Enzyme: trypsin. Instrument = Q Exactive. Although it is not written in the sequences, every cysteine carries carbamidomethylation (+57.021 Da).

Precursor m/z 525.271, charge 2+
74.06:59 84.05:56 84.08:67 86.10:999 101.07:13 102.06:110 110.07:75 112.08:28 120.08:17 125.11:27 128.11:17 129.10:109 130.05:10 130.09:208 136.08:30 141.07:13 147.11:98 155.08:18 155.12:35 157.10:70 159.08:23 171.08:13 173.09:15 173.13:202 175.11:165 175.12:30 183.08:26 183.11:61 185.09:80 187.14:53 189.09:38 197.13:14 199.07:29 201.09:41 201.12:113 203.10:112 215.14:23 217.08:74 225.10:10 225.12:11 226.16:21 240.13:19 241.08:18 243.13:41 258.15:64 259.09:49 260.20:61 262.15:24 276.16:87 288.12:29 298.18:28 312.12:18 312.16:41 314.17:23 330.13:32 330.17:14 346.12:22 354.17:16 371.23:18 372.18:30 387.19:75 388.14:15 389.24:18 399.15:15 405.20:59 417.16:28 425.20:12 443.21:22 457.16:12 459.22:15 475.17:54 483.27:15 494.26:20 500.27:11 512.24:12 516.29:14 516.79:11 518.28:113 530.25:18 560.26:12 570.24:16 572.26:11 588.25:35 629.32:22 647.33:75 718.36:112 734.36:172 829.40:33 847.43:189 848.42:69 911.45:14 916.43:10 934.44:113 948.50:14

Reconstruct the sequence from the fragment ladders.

Neutral precursor mass: 1048.527 Da, from m/z 525.271 at charge 2+.

y series, read from the C-terminus, beginning at water plus a proton (19.018):
y1 147.11: +128.09 = K
y2 260.20: +113.09 = L/I
y3 389.24: +129.04 = E
y4 518.28: +129.04 = E
y5 647.33: +129.05 = E
y6 734.36: +87.03 = S
y8 948.50: +214.14 = possibly L/I + T (order not shown)
Step from the last y ion to MH+: 101.03 = T

These steps get as far as T[214.14]SEEELK, leaving the gaps open. L = Leu or Ile.

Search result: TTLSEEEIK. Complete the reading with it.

The gap of 214.14 is TL, calculated 214.132.
Total: 1048.529 Da calculated, 1048.527 Da from the precursor.

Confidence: 0.99
Peak assignments: {"a1": 74.06, "imm E-H2O": 84.05, "imm K-NH3": 84.08, "imm L/I": 86.10, "imm E": 102.06, "y1-H2O": 129.10, "y1-NH3": 130.09, "y1": 147.11, "int LS-CO": 173.13, "a2": 175.11, "int LS-H2O": 183.11, "b2-H2O": 185.09, "int TL-CO": 187.14, "int SE-CO": 189.09, "int TL-H2O": 197.13, "int SE-H2O": 199.07, "int LS": 201.12, "b2": 203.10, "int TL": 215.14, "int SE": 217.08, "int EI-H2O": 225.12, "int EE-H2O": 241.08, "int EI": 243.13, "int EE": 259.09, "y2": 260.20, "b3-H2O": 298.18, "int LSE-H2O": 312.16, "int LSE": 330.17, "int SEE": 346.12, "int EEI-H2O": 354.17, "y3-H2O": 371.23, "int EEI": 372.18, "int EEE": 388.14, "y3": 389.24, "int SEEE": 475.17, "y4-H2O": 500.27, "y4": 518.28, "y5-H2O": 629.32, "y5": 647.33, "y6": 734.36, "y8": 948.50}